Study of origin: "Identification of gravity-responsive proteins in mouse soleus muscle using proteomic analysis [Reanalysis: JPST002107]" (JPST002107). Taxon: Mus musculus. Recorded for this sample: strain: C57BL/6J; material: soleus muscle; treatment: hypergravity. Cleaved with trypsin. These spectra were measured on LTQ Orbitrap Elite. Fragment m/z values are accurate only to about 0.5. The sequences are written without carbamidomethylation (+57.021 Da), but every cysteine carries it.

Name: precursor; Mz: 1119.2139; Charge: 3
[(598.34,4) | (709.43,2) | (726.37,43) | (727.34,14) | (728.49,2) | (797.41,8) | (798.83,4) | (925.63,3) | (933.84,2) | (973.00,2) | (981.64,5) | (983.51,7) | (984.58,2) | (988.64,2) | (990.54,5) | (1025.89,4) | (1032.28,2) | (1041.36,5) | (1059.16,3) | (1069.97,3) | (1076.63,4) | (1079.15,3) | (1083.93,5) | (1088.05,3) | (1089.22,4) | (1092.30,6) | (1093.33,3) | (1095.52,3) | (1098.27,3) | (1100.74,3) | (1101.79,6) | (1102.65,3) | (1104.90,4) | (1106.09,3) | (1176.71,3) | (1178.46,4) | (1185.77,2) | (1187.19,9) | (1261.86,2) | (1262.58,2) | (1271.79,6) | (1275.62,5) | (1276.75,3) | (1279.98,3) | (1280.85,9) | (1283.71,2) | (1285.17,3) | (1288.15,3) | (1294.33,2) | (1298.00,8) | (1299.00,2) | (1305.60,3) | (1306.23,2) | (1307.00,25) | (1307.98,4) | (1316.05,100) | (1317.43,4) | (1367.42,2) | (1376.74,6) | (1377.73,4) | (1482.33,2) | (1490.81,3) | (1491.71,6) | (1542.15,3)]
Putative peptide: M(+15.99)IM(+15.99)TNPIATGKDPTFDTITYEWAPPGVTQK - 0.90
PTMs: oxidation on M1 and oxidation on M3
Share of listed intensity explained: 59%
Backbone bonds with an ion: 7 of 29
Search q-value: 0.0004
From protein: LIM and cysteine-rich domains protein 1 (Lmcd1, Q8VEE1)
Species: Mus musculus
Measured neutral mass: 3354.620 Da
Order taken from the database: M1-D12, P13-I18, Y20-E21, P24-V27, T28-K30
Peak labels: y7-17 at 709.43, y7 at 726.37, y7 13C at 727.34, y8 at 797.41, y9 at 983.51, y9 13C at 984.58, b18^2+ at 990.54, y10-17 at 1095.52, b21^2+ at 1187.19, y11 at 1275.62, y11 13C at 1276.75, b12 at 1305.60, b23-18^2+ or b23-17^2+ at 1307.00, b23^2+ at 1316.05, y12 at 1376.74, y12 13C at 1377.73, b27^2+ at 1490.81